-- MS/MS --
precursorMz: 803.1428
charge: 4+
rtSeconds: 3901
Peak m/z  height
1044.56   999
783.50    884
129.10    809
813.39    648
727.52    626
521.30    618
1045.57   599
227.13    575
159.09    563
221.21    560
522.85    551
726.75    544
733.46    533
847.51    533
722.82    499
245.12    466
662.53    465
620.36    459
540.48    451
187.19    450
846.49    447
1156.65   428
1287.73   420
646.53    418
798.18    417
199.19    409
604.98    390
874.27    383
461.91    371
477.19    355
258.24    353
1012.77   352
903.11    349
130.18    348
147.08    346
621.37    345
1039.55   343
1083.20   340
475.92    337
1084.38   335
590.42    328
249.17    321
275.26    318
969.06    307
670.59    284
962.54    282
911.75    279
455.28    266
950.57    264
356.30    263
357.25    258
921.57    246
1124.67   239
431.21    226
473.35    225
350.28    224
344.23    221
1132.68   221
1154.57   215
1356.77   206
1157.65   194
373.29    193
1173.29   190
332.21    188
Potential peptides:
1. DRWINAGHEEDELKPFVEPELDISDQK: almost certain
Formula: C141H213N37O49
Monoisotopic mass: 3208.5313 Da
Error: +3.4 ppm
Share of listed intensity explained: 45%
Cleavages seen: 15 of 26
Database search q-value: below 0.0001
Organism: Mus musculus
Residues the ladder does not order: D1-G7, P15-V17, P19-E20, L21-D22, S24-D25
Annotation: [(129.10, "y1-18"), (147.08, "y1"), (159.09, "Imm-W"), (275.26, "y2"), (373.29, "y3-17"), (475.92, "b8^2"), (477.19, "y4"), (522.85, "b13^3 or y9^2"), (540.48, "b9^2"), (590.42, "y5"), (604.98, "b10^2"), (662.53, "b11^2"), (722.82, "b18^3"), (726.75, "b12^2"), (783.50, "b13^2"), (798.18, "b20^3"), (813.39, "b7"), (847.51, "b14^2"), (874.27, "b22^3"), (911.75, "b23^3"), (950.57, "b8"), (1044.56, "y9"), (1045.57, "y9+i"), (1173.29, "y10")]

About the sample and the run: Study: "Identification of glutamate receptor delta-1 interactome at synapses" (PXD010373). Sample from Mus musculus. Sample conditions: strain: Swiss; material: brain synaptic membrane fraction; time: postnatal day 15; extract: immunoprecipitation, on-bead tryptic digest. Digestion protease: trypsin. The peptide ions were fragmented by HCD; the mass spectrometer was Orbitrap Fusion Lumos. Low-resolution MS/MS; allow 0.5 m/z on fragment masses.